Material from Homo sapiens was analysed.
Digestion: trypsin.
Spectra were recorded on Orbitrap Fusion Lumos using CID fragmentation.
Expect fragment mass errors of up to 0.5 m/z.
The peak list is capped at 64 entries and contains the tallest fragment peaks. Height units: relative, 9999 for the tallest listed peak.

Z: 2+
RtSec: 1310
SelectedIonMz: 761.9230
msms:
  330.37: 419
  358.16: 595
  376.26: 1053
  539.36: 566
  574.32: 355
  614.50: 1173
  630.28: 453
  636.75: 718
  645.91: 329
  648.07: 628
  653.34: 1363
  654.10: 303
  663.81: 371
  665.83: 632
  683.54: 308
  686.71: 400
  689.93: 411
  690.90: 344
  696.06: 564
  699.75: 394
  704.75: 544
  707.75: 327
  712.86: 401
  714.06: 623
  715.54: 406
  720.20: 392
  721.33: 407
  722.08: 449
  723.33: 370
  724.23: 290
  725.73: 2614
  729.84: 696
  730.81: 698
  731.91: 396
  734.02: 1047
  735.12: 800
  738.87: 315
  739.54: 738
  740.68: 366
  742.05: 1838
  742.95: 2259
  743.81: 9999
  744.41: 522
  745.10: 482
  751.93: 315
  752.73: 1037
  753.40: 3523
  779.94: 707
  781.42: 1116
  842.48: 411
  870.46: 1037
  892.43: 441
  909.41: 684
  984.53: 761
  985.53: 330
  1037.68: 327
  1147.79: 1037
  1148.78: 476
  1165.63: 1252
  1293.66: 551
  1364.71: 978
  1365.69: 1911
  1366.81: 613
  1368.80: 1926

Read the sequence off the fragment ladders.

The 2+ precursor ion, m/z 761.9230, has neutral mass 1521.831 Da.

We read the y series from the C-terminus, starting from water plus a proton (19.018):
y1 376.26: +357.24 = K(+229.16)
y2 539.36: +163.10 = Y
y3 653.34: +113.98 = N
y4 781.42: +128.08 = Q
y5 909.41: +127.99 = Q
y6 1037.68: +128.27 = Q
y7 1165.63: +127.95 = Q
Going from the last y ion to the whole peptide (MH+): 357.21 = Q with the terminal +229.16

Reading the b ions from the N-terminus, with a proton (1.007) as the start:
b 614.50: +613.49 = residues not identified by this step
b 870.46: +255.96 = tentatively Q + Q
b 984.53: +114.07 = N
The whole peptide (MH+ - H2O) lies 520.30 above the last b ion, matching possibly K(+229.16) + Y

Match = [TMT6plex]-QQQQQNYK[TMT6plex], mass (calc.) = 1521.831 Da.

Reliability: very high, 99%
Peak annotations: 376.26: y1, 539.36: y2, 653.34: y3, 781.42: y4, 909.41: y5, 1037.68: y6, 1165.63: y7, 614.50: b3, 870.46: b5, 984.53: b6, 892.43: y5-17, 330.37: a1, 842.48: a5, 753.40: parent-18^2, 985.53: b6 13C